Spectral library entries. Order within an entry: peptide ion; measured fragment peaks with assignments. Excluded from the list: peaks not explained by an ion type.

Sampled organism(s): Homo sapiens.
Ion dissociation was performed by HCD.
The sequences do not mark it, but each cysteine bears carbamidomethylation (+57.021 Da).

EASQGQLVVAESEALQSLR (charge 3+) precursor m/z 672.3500
101.071;27 imm Q
102.055;51 a1+
173.092;25 a2+
175.119;54 y1+
201.087;35 b2+
270.108;23 b3-H2O+
288.120;20 b3+
375.235;56 y3+
503.294;73 y4+
583.248;20 b6-H2O+
601.253;20 b6+
616.379;80 y5+
687.415;85 y6+
696.334;47 b7-H2O+
697.319;24 b7-NH3+
714.337;24 b7+
795.390;23 b8-H2O+
813.409;50 b8+
816.458;44 y7+
903.490;100 y8+
912.470;19 b9+
1032.538;52 y9+
1103.576;57 y10+
1202.632;34 y11+
Certainty: 99%

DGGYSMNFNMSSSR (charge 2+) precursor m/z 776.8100
104.053;3 imm M
120.081;25 imm F
136.076;100 imm Y
173.056;12 b2+
175.119;11 y1+
230.077;31 b3+
251.102;3 internal-YS
349.183;15 y3+
365.145;17 a4+
393.140;3 b4+
436.215;27 y4+
462.162;4 b5-H2O+
567.255;19 y5+
681.298;42 y6+
828.366;33 y7+
925.383;4 y8-NH3+
942.410;60 y8+
1073.450;44 y9+
1142.476;3 y10-H2O+
1143.455;4 y10-NH3+
1160.482;84 y10+
1323.542;3 y11+
Certainty: 99%

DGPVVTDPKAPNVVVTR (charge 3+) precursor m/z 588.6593
175.119;21 y1+
252.097;16 b3-H2O+
254.149;6 internal-GPV
270.108;25 b3+
276.166;5 y2+
296.197;6 internal-PVV
297.192;31 internal-PKA
311.171;8 internal-PNV
341.181;24 a4+
351.166;7 b4-H2O+
369.175;11 b4+
375.235;9 y3+
392.736;8 y7++
440.249;6 a5+
468.247;5 b5+
474.303;14 y4+
492.304;9 y9++
512.271;4 internal-PVVTD
540.828;48 y10++
573.372;8 y5+
687.417;8 y6+
698.403;7 y13++
698.900;8 y13++ 13C
784.465;100 y7+
855.503;63 y8+
983.596;11 y9+
1080.652;14 y10+
Certainty: 99%

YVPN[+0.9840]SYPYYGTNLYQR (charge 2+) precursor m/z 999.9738
101.072;5 imm Q
136.076;50 imm Y
175.119;26 y1+
213.087;26 internal-PN[+0.9840]
228.133;6 internal-NL
233.128;12 internal-YP-CO
235.144;27 a2+
261.123;13 internal-YP
263.139;5 b2+
282.109;16 internal-PN[+0.9840]S-H2O
300.119;29 internal-PN[+0.9840]S
436.185;6 internal-YGTN
463.182;17 internal-PN[+0.9840]SY
579.327;8 y4+
637.807;6 y10++
851.442;31 y7+
868.901;26 y14++
1014.501;32 y8+
1177.565;18 y9+
1257.605;6 y10-NH3+
1274.618;100 y10+
1437.688;11 y11+
1438.680;11 y11+ 13C
1524.706;9 y12+
1639.750;9 y13+
Certainty: 99%